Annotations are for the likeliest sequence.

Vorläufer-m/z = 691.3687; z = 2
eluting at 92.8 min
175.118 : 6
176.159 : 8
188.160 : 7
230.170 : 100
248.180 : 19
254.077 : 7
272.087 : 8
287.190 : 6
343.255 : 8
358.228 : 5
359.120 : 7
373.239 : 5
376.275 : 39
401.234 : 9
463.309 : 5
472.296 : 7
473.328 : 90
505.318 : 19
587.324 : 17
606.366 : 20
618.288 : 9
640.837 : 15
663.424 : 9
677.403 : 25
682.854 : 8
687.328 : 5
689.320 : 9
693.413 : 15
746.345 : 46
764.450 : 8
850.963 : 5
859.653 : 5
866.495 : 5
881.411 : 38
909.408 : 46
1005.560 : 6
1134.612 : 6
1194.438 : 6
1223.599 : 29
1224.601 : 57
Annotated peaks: 376.275: y1 +K[TMT6plex], 473.328: y2 +P, 693.413: y4 +GY, 764.450: y5 +A, 287.190: b1 +[TMT6plex]-G, 401.234: b2 +N, 618.288: b4 +GC[Carbamidomethyl], 689.320: b5 +A, 746.345: b6 +G, 909.408: b7 +Y, 373.239: a2, 881.411: a7, 682.854: precursor-NH3²⁺, 230.170: cleaved tag
First choice: [TMT6plex]-GNGC[Carbamidomethyl]AGYPK[TMT6plex] (high, 99%)
Theoretical neutral mass: 1380.7226 Da
Precursor error: +0.2 ppm
Bond coverage: 7 of 8
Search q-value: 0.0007
Taxon: Homo sapiens

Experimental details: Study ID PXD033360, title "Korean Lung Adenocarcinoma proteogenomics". Source species: Homo sapiens. Sample conditions: material: lung tissue; clinical group: never-smoker lung adenocarcinoma without EGFR or ALK alteration; extract: tryptic peptides, high-pH reversed-phase fraction, global proteome; fraction: 20. For digestion, trypsin was used. MS/MS on Q Exactive, fragmentation by HCD.